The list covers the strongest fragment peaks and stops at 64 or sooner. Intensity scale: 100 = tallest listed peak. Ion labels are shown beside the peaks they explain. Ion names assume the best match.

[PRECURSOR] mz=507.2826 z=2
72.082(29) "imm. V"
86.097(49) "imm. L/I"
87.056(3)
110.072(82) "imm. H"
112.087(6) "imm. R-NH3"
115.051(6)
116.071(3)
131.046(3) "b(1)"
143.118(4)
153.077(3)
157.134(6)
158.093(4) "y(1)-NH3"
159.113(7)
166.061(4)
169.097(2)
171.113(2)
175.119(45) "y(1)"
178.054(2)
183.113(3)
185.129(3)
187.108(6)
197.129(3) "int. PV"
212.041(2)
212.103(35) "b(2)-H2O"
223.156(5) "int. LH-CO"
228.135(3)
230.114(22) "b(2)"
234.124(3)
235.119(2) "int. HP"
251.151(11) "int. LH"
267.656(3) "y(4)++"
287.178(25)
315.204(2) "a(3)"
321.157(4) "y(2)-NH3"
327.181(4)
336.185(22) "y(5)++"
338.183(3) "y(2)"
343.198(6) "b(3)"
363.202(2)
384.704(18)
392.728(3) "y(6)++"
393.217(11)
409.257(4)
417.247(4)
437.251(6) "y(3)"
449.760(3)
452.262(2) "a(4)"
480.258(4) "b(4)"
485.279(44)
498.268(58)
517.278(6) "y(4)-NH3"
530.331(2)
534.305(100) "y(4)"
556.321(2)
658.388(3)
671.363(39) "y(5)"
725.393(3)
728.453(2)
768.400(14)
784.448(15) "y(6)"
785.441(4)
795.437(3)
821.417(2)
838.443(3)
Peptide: [Carbamyl]-SVLHPVYR [strong]
Molecular formula: C46H72N14O12
Calculated monoisotopic mass: 1012.5454 Da
Backbone bonds with an ion: 7 of 7
Protein match: Small ribosomal subunit protein uS17 (rpsQ, A0A0S4KU68)
Protein positions: 31-38
Taxon: Candidatus Nitrospira
Residues the ladder does not order: none

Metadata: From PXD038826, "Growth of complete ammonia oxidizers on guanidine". Material from Candidatus Nitrospira inopinata was analysed. Cleavage enzyme: trypsin. For these measurements the instrument was Q Exactive HF and fragmentation was done by HCD.